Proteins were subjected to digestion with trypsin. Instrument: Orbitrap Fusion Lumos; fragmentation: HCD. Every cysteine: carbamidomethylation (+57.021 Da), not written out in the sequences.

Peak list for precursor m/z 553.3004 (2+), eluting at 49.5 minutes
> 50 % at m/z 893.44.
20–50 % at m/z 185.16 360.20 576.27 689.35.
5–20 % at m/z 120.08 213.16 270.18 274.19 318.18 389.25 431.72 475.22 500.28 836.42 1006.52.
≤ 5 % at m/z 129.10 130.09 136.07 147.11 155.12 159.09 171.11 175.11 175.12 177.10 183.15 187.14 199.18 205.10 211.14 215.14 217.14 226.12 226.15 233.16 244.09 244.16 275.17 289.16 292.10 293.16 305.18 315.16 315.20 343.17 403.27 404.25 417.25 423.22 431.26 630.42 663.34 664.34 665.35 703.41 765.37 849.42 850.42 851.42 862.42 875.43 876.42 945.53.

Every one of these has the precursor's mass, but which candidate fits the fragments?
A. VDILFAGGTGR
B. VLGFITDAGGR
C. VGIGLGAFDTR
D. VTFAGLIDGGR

B

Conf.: near certain
Peaks accounted for:
  893.44 y9+
  185.16 a2+
  576.27 y6+
  689.35 y7+
  360.20 y4+
  213.16 b2+
  270.18 b3+
  836.42 y8+
  1006.52 y10+
  389.25 a4+
  318.18 internal LGF
  475.22 y5+
  120.08 immonium F
  175.12 y1+
  177.10 internal GF-CO
  417.25 b4+
  215.14 internal IT
  289.16 y3+
  876.42 y9-NH3+
  205.10 internal GF
  875.43 y9-H2O+
  343.17 y4-NH3+
  187.14 internal IT-CO
  431.26 internal LGFI
  171.11 internal LG
  244.09 internal DAG